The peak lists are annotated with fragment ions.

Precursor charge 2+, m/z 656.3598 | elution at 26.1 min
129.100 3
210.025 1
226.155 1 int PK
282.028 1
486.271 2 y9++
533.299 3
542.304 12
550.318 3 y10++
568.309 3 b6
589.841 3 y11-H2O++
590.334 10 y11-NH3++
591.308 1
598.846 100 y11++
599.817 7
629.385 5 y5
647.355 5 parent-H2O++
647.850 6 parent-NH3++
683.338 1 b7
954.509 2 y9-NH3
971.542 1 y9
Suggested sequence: DPKGGLDNARRL (prob. 0.90)
PTMs: none; Elemental formula: C54H94N20O18; Theoretical neutral mass: 1310.7055 Da; Bond coverage: 5 of 11; Protein: Glutamine synthetase (GLUL, P15104); Protein positions: 289-300; Taxon: Homo sapiens; Observed mass: 1310.705 Da

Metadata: Material from Homo sapiens was analysed. Experimental condition: material: prefrontal cortex, sarkosyl-insoluble filament extract; clinical group: FTLD-TDP type C; extract: sarkosyl-insoluble, chymotrypsin digest; fraction: 1. The digesting enzyme was chymotrypsin. For these measurements the instrument was Q Exactive Plus and fragmentation was done by HCD.